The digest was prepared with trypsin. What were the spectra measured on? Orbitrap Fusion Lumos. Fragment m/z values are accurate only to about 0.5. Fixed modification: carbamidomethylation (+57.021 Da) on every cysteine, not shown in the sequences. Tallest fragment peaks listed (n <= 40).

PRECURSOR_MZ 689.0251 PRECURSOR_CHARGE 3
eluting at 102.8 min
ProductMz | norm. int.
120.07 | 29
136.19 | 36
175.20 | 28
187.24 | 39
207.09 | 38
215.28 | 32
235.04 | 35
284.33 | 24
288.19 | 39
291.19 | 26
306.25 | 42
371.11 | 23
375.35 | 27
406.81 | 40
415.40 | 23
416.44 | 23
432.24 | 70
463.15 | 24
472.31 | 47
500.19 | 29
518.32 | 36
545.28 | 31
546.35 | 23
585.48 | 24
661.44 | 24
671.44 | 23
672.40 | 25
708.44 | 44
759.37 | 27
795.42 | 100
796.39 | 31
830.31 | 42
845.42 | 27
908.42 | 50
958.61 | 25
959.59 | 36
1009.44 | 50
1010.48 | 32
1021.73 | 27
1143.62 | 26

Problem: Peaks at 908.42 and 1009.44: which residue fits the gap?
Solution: The residue mass of threonine (T) is 101.05, which matches the gap of 101.02.

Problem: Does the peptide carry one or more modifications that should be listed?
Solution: Yes, it is modified: acetylation on the N-terminus and oxidation on M2.

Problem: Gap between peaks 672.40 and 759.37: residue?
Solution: Between the peaks lies a gap of 86.97, matching serine (S), for which the residue mass is 87.03.

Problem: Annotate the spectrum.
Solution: 175.20 [y1] | 375.35 [y3] | 432.24 [y4] | 545.28 [y5] | 708.44 [y6] | 795.42 [y7] | 908.42 [y8] | 1009.44 [y9] | 291.19 [b2] | 518.32 [b4] | 672.40 [b6] | 759.37 [b7] | 830.31 [b8] | 472.31 [b9++] | 500.19 [b4-H2O] | 463.15 [b9-H2O++] | 136.19 [immonium Y] | 796.39 [y7 isotope] | 1010.48 [y9 isotope]

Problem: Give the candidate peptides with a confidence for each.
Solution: [Acetyl]-TM[Oxidation]LNPGSALLTLSYLGAER
Estimated probability: 0.85
Lower-ranked matches: another sequence or form (0.15)